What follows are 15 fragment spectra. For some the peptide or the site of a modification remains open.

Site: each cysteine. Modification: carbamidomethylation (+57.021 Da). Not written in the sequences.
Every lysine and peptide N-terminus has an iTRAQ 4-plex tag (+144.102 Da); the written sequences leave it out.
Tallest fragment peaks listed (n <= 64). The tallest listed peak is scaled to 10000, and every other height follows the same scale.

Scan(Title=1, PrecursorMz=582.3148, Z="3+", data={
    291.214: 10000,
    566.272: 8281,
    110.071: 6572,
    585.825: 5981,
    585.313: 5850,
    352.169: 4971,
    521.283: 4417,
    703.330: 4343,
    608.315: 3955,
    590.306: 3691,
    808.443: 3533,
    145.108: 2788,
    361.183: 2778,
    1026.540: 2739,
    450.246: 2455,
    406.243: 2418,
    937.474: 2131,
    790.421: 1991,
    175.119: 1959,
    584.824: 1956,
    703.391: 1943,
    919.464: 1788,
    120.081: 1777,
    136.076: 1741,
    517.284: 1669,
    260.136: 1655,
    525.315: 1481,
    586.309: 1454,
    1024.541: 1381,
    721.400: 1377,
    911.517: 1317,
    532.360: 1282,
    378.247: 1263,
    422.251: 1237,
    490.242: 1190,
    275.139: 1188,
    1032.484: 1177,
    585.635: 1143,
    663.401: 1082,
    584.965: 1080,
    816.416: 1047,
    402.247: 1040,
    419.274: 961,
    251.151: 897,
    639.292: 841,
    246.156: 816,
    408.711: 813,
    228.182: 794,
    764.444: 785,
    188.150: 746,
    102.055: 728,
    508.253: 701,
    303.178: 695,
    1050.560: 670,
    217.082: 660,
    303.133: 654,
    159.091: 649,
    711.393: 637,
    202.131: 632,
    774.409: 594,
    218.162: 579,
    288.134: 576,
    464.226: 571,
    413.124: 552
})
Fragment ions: -
Suggested sequence: unassigned

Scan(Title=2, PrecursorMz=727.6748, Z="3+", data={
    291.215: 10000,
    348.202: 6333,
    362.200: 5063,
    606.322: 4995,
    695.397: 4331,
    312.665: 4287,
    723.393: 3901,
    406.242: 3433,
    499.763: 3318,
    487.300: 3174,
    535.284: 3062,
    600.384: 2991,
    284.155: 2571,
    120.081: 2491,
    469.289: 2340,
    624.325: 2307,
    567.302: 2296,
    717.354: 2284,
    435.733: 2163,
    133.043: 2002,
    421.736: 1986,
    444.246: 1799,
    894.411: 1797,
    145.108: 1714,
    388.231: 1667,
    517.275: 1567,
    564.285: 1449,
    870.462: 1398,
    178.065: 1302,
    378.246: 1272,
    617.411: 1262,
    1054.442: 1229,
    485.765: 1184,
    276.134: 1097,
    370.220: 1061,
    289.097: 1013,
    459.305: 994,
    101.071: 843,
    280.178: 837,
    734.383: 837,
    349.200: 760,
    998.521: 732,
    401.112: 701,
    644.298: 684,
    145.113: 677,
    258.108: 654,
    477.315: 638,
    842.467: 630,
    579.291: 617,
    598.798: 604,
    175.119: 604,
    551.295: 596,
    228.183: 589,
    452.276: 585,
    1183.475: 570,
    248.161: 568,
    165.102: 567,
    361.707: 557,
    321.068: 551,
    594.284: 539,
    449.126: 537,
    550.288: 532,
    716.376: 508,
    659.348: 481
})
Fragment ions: -
Suggested sequence: unidentified

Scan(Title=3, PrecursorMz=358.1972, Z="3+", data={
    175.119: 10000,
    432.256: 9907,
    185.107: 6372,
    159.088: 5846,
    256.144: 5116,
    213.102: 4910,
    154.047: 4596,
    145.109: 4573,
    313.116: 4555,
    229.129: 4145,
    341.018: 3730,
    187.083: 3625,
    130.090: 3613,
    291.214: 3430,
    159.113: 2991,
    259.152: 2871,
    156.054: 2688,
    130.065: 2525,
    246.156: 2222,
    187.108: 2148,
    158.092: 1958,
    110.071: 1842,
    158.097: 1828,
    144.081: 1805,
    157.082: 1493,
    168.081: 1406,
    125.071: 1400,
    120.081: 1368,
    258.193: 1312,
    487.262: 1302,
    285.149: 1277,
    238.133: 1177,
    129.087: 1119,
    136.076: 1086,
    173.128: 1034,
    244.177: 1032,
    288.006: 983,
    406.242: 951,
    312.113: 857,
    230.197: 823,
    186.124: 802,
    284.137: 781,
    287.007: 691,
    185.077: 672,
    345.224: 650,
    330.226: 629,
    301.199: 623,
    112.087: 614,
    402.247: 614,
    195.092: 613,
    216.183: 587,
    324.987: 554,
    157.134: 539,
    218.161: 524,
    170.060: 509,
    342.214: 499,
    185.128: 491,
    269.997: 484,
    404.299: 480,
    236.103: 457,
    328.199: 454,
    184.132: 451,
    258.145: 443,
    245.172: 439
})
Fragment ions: -
Suggested sequence: unidentified

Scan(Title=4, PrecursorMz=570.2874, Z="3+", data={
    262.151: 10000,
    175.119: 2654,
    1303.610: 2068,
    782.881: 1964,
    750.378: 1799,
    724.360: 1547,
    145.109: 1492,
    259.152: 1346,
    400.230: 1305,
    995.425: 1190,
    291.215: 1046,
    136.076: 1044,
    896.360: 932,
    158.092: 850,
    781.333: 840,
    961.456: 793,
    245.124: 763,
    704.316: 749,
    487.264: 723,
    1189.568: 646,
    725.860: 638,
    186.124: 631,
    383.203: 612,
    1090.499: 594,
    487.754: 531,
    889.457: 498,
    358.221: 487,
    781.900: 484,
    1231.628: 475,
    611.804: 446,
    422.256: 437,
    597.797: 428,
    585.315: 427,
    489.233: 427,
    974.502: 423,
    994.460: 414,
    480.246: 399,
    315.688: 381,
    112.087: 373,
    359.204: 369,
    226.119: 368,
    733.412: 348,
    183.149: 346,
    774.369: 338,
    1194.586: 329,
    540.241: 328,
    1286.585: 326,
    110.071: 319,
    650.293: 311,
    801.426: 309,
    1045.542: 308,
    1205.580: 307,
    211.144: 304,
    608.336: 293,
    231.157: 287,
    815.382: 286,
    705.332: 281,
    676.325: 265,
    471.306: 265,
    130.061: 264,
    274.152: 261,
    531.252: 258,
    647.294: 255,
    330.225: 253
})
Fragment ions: -
Suggested sequence: unidentified

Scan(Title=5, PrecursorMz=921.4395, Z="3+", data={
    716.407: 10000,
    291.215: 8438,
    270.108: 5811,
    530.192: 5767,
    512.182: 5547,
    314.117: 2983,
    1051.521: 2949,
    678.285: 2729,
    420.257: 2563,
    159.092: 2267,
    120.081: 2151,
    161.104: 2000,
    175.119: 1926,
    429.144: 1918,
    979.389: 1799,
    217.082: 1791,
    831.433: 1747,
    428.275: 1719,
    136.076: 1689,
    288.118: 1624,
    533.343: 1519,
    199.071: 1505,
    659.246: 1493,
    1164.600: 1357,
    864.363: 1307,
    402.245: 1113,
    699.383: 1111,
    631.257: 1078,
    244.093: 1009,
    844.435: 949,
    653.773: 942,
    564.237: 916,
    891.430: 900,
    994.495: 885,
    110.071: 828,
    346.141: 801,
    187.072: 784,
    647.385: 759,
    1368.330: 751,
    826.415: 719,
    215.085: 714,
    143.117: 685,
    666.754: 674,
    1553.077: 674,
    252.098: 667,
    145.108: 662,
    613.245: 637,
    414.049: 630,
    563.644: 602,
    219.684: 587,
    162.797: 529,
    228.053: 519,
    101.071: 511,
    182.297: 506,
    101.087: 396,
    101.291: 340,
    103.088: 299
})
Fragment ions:
291.215 y1
428.275 y2
844.435 y6
564.237 b3
678.285 b4
864.363 b5
979.389 b6
826.415 y6-H2O
270.108 int(ESA-H2O)
288.118 int(ESA)
101.071 Imm-Q
110.071 Imm-H
159.092 Imm-W
145.108 tag ion
Suggested sequence: CQMNWDQQALEAWLEESAHK (highly likely)
Error: +4.9 ppm; Share of listed intensity explained: 31%; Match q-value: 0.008

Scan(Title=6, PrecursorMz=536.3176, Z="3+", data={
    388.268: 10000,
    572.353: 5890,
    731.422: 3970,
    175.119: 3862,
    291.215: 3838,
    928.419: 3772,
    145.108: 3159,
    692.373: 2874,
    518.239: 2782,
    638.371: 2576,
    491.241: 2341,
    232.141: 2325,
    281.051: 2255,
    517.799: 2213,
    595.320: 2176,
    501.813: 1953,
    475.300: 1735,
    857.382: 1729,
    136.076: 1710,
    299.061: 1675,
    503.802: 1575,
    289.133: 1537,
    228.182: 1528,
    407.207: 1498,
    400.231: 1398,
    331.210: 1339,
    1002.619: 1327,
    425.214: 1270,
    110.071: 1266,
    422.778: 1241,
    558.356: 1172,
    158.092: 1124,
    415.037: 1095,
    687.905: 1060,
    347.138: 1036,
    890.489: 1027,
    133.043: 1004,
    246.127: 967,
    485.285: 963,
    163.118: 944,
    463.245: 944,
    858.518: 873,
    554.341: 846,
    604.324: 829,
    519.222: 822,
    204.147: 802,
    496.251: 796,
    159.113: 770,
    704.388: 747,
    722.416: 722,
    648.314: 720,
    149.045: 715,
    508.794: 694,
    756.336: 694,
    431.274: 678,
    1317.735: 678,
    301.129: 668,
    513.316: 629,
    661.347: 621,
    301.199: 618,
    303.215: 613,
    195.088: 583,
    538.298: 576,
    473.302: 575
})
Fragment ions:
291.215 y1
388.268 y2
475.300 y3
572.353 y4
422.778 y5++
473.302 y6++
1002.619 y7
501.813 y7++
558.356 y8++
638.371 y9++
687.905 y10++
232.141 b1
331.210 b2
491.241 b3
604.324 b4
661.347 b5
517.799 b7++
554.341 y4-H2O
508.794 b7-H2O++
204.147 a1
303.215 a2
463.245 a3
431.274 int(GTK)
133.043 Imm-C(cam)
145.108 tag ion
Suggested sequence: SVCIGTKPSPK selected as M+1 (highly likely)
Share of listed intensity explained: 48%

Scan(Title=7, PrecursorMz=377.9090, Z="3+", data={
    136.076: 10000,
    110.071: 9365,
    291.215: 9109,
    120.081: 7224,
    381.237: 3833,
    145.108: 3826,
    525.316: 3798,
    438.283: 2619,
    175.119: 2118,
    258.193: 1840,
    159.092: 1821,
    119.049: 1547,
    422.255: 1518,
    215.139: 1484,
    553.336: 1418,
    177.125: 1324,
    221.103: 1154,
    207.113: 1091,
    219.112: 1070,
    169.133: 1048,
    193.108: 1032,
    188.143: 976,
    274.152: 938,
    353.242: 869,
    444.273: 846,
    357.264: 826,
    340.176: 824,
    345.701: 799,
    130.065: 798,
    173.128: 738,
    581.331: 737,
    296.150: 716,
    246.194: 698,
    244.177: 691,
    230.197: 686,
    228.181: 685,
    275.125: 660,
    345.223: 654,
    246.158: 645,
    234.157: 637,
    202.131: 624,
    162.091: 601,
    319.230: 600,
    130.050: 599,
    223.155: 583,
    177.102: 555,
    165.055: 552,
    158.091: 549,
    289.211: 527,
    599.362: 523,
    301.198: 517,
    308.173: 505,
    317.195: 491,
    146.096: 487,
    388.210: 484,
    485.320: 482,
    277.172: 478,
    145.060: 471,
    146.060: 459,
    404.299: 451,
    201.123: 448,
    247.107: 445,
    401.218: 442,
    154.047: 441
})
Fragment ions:
291.215 y1
438.283 y2
525.316 y3
244.177 b1
381.237 b2
353.242 a2
110.071 Imm-H
120.081 Imm-F
145.108 tag ion
Suggested sequence: VHIISFK (about even)

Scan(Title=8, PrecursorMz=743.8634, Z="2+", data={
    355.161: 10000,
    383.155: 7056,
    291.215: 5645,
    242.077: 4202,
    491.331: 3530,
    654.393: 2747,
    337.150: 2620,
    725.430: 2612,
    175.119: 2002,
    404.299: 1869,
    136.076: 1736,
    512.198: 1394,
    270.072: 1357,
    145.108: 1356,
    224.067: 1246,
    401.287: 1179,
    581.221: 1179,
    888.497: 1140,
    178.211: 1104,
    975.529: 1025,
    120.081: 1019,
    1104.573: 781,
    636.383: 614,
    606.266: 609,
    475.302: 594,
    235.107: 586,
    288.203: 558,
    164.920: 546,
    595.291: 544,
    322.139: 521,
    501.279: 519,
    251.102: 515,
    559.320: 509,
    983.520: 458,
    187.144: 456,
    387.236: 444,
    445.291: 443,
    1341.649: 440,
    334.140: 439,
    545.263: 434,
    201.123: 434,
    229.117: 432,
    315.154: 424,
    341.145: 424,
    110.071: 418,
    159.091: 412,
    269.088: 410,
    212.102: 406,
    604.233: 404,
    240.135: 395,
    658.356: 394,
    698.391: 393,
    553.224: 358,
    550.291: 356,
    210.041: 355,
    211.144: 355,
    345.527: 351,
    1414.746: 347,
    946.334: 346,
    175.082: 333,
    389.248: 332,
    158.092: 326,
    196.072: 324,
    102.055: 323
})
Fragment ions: -
Suggested sequence: none found

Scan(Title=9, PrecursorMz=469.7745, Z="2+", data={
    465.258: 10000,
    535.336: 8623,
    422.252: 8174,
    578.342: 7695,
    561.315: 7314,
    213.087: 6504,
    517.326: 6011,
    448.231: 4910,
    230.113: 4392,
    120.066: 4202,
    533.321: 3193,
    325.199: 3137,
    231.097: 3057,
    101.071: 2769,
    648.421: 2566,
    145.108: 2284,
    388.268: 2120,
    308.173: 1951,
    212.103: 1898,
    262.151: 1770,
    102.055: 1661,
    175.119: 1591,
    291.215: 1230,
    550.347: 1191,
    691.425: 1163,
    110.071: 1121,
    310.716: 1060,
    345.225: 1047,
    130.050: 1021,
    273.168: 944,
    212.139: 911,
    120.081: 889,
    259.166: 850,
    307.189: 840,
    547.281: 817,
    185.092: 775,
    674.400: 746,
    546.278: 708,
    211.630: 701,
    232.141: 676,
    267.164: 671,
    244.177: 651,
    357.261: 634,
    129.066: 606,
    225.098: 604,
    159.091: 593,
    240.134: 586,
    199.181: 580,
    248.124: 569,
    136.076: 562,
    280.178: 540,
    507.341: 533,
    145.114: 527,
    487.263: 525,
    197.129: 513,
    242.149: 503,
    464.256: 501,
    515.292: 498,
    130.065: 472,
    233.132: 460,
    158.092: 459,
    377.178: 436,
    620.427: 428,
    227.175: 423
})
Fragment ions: -
Suggested sequence: no reliable match

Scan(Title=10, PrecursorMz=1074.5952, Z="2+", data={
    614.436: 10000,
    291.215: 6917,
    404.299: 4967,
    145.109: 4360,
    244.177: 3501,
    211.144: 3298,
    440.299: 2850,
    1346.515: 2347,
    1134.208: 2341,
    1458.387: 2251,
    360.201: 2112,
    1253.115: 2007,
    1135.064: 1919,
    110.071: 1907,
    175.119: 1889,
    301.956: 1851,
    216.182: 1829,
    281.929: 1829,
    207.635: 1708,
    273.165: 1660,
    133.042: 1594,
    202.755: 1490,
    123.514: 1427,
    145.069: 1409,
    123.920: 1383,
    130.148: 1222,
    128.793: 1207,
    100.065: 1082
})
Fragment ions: -
Suggested sequence: no reliable match

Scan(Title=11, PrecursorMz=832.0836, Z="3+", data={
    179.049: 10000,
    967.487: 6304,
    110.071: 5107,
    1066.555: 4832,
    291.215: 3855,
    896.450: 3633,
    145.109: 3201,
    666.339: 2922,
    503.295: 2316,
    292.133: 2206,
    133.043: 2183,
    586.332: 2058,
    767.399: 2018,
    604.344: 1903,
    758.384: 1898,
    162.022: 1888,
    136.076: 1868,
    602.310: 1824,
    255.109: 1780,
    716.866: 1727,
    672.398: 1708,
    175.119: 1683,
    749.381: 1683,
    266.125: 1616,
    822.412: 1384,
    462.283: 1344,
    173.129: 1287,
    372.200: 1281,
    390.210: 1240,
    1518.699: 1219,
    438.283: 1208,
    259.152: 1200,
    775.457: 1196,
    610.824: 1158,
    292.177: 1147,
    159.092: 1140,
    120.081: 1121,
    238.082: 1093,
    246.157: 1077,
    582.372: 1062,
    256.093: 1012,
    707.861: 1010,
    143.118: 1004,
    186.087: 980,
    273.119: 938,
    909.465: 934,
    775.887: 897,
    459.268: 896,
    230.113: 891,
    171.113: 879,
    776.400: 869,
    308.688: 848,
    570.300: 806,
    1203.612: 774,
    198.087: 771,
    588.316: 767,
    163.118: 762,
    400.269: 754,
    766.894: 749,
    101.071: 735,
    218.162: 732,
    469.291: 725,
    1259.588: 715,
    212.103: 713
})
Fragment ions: -
Suggested sequence: unknown

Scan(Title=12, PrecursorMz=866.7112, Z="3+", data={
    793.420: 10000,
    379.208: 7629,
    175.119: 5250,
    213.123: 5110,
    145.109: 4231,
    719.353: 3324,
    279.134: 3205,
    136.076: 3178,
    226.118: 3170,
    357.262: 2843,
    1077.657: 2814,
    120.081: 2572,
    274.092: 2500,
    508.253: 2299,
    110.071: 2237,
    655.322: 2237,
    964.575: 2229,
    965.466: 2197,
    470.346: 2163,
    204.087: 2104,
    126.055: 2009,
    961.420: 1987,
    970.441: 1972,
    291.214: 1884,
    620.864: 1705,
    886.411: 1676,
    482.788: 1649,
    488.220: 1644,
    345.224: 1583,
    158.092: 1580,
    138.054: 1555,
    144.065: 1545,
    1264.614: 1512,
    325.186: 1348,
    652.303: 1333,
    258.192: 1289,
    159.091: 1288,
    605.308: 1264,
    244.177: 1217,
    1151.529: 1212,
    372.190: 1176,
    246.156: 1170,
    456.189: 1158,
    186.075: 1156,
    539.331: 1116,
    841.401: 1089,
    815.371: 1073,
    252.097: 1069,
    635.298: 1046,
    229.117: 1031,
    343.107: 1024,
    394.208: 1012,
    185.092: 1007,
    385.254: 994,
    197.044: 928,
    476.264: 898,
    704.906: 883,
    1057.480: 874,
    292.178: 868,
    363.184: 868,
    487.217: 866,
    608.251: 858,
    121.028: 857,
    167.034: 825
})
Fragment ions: -
Suggested sequence: none found

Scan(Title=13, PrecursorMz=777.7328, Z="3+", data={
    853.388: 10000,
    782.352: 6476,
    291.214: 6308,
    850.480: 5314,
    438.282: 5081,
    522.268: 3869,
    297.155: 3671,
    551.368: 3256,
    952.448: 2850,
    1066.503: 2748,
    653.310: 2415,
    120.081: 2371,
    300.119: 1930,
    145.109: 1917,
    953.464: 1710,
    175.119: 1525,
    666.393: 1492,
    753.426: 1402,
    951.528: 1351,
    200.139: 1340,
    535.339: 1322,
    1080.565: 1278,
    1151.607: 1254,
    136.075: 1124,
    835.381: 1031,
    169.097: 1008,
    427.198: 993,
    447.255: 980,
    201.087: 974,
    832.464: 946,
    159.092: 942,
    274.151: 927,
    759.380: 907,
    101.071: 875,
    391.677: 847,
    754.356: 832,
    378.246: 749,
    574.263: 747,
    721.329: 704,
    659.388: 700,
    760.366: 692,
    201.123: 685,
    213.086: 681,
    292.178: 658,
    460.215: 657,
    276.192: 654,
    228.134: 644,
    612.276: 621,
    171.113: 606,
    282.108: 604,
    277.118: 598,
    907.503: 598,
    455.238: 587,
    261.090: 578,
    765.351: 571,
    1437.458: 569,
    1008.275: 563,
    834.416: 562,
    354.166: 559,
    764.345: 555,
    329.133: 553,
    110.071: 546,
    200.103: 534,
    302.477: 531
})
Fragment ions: -
Suggested sequence: none found

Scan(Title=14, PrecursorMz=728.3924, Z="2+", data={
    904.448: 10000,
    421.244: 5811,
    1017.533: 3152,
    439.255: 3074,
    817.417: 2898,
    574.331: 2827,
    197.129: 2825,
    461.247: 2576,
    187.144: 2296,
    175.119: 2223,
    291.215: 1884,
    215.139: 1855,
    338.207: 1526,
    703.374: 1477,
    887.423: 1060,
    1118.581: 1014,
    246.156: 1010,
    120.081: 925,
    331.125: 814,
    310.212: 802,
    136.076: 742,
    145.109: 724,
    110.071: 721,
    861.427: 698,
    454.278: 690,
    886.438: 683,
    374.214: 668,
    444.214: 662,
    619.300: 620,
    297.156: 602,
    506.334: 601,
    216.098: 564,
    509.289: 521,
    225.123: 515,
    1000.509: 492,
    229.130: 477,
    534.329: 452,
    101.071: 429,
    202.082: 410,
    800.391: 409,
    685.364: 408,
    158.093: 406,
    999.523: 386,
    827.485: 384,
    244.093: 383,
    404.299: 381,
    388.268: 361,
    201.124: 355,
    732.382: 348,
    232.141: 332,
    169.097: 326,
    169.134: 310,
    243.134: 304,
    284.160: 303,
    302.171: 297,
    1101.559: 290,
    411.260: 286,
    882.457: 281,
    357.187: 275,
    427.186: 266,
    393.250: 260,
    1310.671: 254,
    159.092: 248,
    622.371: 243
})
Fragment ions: -
Suggested sequence: no peptide assigned

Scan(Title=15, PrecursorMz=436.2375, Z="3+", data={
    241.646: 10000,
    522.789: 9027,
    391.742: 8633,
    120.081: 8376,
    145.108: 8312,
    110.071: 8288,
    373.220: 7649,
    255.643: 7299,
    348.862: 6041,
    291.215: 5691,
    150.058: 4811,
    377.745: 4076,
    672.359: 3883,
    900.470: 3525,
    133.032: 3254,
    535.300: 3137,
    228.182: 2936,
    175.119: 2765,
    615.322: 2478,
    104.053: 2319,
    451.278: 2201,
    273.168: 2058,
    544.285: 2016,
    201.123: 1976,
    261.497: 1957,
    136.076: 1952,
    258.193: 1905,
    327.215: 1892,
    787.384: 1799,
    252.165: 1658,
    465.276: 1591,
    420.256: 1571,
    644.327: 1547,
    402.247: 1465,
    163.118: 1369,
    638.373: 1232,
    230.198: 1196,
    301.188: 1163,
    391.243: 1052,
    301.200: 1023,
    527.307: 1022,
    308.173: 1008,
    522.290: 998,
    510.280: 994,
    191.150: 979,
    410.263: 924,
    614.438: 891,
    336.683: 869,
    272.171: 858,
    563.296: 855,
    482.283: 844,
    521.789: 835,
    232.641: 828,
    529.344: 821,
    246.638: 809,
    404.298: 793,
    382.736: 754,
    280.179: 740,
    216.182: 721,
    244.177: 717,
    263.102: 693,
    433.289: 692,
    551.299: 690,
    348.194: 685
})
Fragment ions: -
Suggested sequence: unidentified

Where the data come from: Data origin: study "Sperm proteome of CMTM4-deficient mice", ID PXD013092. The sample originates from Mus musculus. The sample: material: sperm; itraq mix: Cmtm4 knockout and wild type. The protease here was trypsin. The spectra were recorded on Q Exactive.